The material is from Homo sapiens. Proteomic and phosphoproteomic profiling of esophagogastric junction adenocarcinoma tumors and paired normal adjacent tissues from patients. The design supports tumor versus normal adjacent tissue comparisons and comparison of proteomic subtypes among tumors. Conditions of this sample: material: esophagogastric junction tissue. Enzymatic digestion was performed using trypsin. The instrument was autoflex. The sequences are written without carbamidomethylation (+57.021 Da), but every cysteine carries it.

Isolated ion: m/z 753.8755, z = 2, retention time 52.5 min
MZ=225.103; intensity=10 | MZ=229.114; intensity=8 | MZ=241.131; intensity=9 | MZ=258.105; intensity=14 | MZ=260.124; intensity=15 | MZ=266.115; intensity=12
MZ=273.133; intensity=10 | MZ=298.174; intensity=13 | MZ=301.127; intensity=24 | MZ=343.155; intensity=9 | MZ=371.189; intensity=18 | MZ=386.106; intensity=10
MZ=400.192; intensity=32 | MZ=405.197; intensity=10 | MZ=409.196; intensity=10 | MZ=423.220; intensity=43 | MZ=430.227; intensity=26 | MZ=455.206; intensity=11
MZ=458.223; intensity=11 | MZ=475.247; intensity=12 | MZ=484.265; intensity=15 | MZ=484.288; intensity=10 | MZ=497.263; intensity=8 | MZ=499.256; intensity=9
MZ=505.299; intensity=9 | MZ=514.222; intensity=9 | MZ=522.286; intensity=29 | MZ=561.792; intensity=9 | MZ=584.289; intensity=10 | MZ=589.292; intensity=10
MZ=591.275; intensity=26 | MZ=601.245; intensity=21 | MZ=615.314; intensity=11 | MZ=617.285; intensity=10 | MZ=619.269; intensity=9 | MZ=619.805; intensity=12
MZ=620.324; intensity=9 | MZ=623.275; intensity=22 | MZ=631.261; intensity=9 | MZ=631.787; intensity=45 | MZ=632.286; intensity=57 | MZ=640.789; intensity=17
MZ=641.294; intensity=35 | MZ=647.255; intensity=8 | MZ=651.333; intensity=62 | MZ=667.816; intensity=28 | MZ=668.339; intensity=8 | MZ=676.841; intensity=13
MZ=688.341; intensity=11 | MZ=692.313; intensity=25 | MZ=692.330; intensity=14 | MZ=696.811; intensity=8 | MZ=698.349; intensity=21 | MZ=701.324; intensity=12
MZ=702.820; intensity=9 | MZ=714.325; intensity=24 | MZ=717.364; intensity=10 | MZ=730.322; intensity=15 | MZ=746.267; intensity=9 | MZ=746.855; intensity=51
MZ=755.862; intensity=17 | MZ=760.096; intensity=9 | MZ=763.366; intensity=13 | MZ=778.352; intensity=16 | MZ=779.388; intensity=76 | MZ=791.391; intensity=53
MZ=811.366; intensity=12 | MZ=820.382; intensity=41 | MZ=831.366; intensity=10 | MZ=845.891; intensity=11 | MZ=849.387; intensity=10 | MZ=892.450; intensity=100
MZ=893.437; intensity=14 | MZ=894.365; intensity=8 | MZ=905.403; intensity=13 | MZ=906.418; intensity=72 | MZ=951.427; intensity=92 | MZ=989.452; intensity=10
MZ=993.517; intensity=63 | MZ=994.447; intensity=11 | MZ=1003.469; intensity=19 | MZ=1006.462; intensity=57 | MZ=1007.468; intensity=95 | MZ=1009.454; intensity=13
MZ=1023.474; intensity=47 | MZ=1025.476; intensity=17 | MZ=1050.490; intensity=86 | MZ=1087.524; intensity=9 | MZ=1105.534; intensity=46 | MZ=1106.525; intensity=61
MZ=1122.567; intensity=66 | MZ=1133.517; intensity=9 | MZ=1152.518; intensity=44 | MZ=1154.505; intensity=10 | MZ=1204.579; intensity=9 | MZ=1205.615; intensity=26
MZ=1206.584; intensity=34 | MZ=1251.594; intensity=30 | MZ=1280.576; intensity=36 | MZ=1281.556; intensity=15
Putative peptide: LIQEMTVTWEEK
Match probability: 0.99
Alternative assignments: n/a
Calculated monoisotopic mass: 1505.7436 Da
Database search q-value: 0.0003
Protein: Kinesin-like protein KIF13B (KIF13B, Q9NQT8)
Position in protein: 403-414
Organism: Homo sapiens
Measured neutral mass: 1505.736 Da
Residues the ladder does not order: V7-T8, E10-K12
Peak assignments:
371.189 → internal IQE
405.197 → y3
591.275 → y4
615.314 → b5
631.787 → y10-H2O^2
632.286 → y10-NH3^2
640.789 → y10^2
698.349 → b6-H2O
791.391 → y6
1006.462 → y8-NH3
1023.474 → y8
1152.518 → y9
1280.576 → y10